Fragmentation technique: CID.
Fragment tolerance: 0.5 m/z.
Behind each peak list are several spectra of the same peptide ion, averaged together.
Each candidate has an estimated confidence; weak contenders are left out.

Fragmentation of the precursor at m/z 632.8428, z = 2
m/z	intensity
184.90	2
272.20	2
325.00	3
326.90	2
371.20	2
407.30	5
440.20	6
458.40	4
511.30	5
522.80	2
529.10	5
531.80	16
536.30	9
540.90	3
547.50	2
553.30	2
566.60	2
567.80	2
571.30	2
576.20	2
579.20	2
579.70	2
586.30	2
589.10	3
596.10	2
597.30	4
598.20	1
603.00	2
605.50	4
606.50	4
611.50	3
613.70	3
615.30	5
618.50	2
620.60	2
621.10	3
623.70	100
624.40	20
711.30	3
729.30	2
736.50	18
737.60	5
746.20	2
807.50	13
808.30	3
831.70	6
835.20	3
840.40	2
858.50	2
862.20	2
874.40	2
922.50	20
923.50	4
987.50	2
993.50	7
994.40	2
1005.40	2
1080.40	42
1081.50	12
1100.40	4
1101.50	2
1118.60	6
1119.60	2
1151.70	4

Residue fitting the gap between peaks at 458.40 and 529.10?
The gap amounts to 70.70; the matching residue is alanine (A) at residue mass 71.04.

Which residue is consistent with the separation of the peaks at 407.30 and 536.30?
Difference 129.00, in line with glutamate (E) (residue mass 129.04).

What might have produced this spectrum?
IASADALSEFLK (prob. 0.99)

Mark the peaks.
623.70	prec-H2O^2
1080.40	y10
922.50	y8
736.50	y6
531.80	y10-H2O^2
807.50	y7
1081.50	y10 M+1
536.30	y4
993.50	y9
1118.60	b11
440.20	b5-H2O
529.10	b6
407.30	y3
737.60	y6 M+1
511.30	b6-H2O
1151.70	y11
458.40	b5
923.50	y8 M+1
605.50	y5-H2O
540.90	y10^2
711.30	b8-H2O
1005.40	b10
729.30	b8
1119.60	b11 M+1
994.40	y9 M+1

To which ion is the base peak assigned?
m/z 623.70: prec-H2O^2, the whole peptide after loss of water.

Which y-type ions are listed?
y3, y4, y6, y7, y8, y9, y10 and y11.

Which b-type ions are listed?
b5, b6, b8, b10 and b11.

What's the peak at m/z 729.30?
m/z 729.30 represents b8, namely the first 8 residues (IASADALS), charge 1+.